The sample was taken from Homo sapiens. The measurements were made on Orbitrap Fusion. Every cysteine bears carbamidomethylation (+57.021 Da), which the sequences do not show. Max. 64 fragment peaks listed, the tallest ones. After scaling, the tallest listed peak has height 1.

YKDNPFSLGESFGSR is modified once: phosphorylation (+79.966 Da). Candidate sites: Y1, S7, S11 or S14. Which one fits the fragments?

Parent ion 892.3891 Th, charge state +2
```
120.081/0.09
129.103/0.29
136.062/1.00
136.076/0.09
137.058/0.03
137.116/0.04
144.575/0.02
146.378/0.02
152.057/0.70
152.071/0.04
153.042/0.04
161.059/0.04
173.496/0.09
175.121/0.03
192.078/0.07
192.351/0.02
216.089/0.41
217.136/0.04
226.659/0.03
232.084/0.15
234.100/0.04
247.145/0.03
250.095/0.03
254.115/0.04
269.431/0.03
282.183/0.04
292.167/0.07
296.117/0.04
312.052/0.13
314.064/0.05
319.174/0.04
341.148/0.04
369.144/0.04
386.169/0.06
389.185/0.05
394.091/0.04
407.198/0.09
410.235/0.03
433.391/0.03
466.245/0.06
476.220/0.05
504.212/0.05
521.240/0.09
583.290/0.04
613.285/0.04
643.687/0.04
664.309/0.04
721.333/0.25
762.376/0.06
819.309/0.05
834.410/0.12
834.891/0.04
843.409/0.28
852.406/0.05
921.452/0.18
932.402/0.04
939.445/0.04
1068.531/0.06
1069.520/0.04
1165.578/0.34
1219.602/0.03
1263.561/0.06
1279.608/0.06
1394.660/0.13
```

The peptide is YKDNPFSLGES[Phospho]FGSR, with the modification on S11. Evidence: y3 at 319.174 and y4 at 466.245. Fits S11. Does not fit S14. For y7 at 819.309 and y8 at 932.402, S11 gives a match and placement on S7 gives none. Checked against b2 at 292.167, b3 at 407.198 and b4 at 521.240: S11 fits, no fit for Y1.

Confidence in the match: very high, 98%
Peaks accounted for: imm(F) 120.081, imm(Y) 136.076, y1 175.121, b2 292.167, y3 319.174, b3-H2O 389.185, b3 407.198, y4 466.245, b4-NH3 504.212, b4 521.240, y11-H3PO4++ 583.290, y6-H3PO4 664.309, y7-H3PO4 721.333, y7 819.309, p-H3PO4++ 843.409, b7 852.406, y9-H3PO4 921.452, y8 932.402, y10-H3PO4 1068.531, y10-H3PO4 M+1 1069.520, y11-H3PO4 1165.578, y11 1263.561, y12-H3PO4 1279.608, y13-H3PO4 1394.660